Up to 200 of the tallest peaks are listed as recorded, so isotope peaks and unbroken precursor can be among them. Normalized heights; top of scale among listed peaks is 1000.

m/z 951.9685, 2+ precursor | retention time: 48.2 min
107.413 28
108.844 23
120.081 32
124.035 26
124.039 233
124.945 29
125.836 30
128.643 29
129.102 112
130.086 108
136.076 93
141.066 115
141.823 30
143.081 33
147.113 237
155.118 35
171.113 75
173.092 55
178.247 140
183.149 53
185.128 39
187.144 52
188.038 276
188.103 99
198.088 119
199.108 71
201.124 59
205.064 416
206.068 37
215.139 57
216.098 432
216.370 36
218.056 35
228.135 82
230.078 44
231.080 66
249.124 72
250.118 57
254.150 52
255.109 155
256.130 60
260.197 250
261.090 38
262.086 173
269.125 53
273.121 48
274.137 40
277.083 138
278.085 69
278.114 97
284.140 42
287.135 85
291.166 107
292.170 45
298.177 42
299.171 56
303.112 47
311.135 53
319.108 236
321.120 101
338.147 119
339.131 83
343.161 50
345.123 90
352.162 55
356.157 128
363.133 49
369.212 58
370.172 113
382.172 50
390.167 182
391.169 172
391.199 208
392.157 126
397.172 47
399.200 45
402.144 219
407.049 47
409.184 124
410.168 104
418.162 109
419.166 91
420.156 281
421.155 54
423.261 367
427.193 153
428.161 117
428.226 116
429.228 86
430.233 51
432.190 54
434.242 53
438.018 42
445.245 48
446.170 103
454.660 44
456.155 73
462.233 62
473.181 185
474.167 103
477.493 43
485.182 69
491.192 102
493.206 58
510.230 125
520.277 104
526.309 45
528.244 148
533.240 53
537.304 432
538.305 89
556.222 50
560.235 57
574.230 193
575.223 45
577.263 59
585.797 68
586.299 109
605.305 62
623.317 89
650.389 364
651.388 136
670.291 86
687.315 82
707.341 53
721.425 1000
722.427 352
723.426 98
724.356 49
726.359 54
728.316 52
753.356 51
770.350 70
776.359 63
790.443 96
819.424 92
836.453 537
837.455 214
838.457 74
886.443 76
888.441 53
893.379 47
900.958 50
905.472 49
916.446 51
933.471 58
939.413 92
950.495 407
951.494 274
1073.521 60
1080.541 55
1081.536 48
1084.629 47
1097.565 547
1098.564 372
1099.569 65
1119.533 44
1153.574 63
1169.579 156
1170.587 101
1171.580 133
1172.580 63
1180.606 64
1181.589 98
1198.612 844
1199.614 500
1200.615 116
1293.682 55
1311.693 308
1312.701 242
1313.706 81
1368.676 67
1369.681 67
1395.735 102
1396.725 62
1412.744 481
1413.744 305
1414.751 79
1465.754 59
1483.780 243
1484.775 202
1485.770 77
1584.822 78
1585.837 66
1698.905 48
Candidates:
1. GM[+15.9949]NTATLTFNN[+0.9840]ALNYLK 99%
Elemental formula: C83H131N21O28S
Precursor mass error: +1.6 ppm
Matched intensity: 64%
Backbone bonds with an ion: 14 of 16
Order not shown by the fragments: G1-M2, F9-N10
Explained peaks:
imm(F) 120.081
y1-18 129.102
y1-17 130.086
imm(Y) 136.076
b2-64 141.066
y1 147.113
internal TA 173.092
internal AL 185.128
internal TL-28 187.144
internal NT-28 188.103
internal NT-18 198.088
b2 205.064
b2 isotope 206.068
internal TL 215.139
internal NT 216.098
internal LN 228.135
internal NN[+0.9840] 230.078
internal TF 249.124
internal NY-28 250.118
b3-64 255.109
y2 260.197
internal M[+15.9949]N 262.086
internal NTA-18 269.125
internal NY 278.114
internal NTA 287.135
internal ALN 299.171
b3 319.108
internal M[+15.9949]NT-18 345.123
b4-64 356.157
internal M[+15.9949]NT 363.133
internal LNY 391.199
a4 392.157
b4-18 402.144
b4 420.156
b4 isotope 421.155
y3 423.261
b5-64 427.193
internal ALNY 462.233
b5-18 473.181
b5-17 474.167
b5 491.192
y4-17 520.277
b6-64 528.244
y4 537.304
y4 isotope 538.305
b6-18 574.230
y5 650.389
y5 isotope 651.388
b7-18 687.315
y6 721.425
y6 isotope 722.427
y6 2nd isotope 723.426
y7-17 819.424
y7 836.453
y7 isotope 837.455
y7 2nd isotope 838.457
y8-17 933.471
y9-17 1080.541
y9-17 isotope 1081.536
y9 1097.565
y9 isotope 1098.564
y9 2nd isotope 1099.569
y10-18 1180.606
y10-17 1181.589
y10 1198.612
y10 isotope 1199.614
y10 2nd isotope 1200.615
y11-18 1293.682
y11 1311.693
y11 isotope 1312.701
y11 2nd isotope 1313.706
y12 1412.744
y12 isotope 1413.744
y12 2nd isotope 1414.751
y13 1483.780
y13 isotope 1484.775
y13 2nd isotope 1485.770
y14 1584.822
y14 isotope 1585.837

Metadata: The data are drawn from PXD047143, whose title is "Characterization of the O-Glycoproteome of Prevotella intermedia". The origin of the sample is Prevotella intermedia ATCC 25611 = DSM 20706. enzyme=trypsin. Run on Orbitrap Fusion Lumos.